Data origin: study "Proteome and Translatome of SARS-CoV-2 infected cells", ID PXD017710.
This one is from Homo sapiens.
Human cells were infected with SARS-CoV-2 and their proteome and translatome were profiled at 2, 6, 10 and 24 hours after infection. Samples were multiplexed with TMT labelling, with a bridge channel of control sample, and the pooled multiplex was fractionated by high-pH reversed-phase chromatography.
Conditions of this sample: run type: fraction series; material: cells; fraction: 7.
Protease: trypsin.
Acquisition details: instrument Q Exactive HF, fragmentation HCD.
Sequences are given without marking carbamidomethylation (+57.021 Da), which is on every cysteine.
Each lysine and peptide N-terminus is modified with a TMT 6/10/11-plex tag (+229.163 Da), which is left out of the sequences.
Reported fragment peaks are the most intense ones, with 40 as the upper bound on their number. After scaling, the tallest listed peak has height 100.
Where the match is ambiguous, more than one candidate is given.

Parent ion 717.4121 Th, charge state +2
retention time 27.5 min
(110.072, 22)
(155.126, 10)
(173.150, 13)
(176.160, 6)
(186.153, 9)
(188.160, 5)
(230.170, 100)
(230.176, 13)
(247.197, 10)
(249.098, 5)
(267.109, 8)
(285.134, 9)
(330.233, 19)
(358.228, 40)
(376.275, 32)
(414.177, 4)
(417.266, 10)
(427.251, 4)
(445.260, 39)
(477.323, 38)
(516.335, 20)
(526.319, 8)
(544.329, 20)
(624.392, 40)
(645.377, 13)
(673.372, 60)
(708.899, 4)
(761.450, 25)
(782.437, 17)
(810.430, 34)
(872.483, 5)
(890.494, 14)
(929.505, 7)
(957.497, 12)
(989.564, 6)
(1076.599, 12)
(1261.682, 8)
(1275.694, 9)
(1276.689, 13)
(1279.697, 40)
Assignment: QSVEHFTK - confident, 99%
Modifications: only the fixed ones
Chemical formula: C59[13C]8H106N14[15N]2O18
Calculated monoisotopic mass: 1432.8080 Da
Error: +1.1 ppm
Share of listed intensity explained: 82%
Cleavages seen: 7 of 7
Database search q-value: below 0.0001
Taxon: Homo sapiens
Precursor neutral mass: 1432.810 Da
Interpreted peaks:
(110.072, 22) (H immonium)
(155.126, 10) (unassigned)
(173.150, 13) (unassigned)
(176.160, 6) (unassigned)
(186.153, 9) (unassigned)
(188.160, 5) (unassigned)
(230.170, 100) (intact tag)
(230.176, 13) (unassigned)
(247.197, 10) (unassigned)
(249.098, 5) (int(EH-H2O))
(267.109, 8) (int(EH))
(285.134, 9) (int(HF))
(330.233, 19) (a1)
(358.228, 40) (b1)
(376.275, 32) (y1)
(414.177, 4) (int(EHF))
(417.266, 10) (a2)
(427.251, 4) (b2-H2O)
(445.260, 39) (b2)
(477.323, 38) (y2)
(516.335, 20) (a3)
(526.319, 8) (b3-H2O)
(544.329, 20) (b3)
(624.392, 40) (y3)
(645.377, 13) (a4)
(673.372, 60) (b4)
(708.899, 4) (p-NH3++)
(761.450, 25) (y4)
(782.437, 17) (a5)
(810.430, 34) (b5)
(872.483, 5) (y5-H2O)
(890.494, 14) (y5)
(929.505, 7) (a6)
(957.497, 12) (b6)
(989.564, 6) (y6)
(1076.599, 12) (y7)
(1261.682, 8) (unassigned)
(1275.694, 9) (unassigned)
(1276.689, 13) (unassigned)
(1279.697, 40) (unassigned)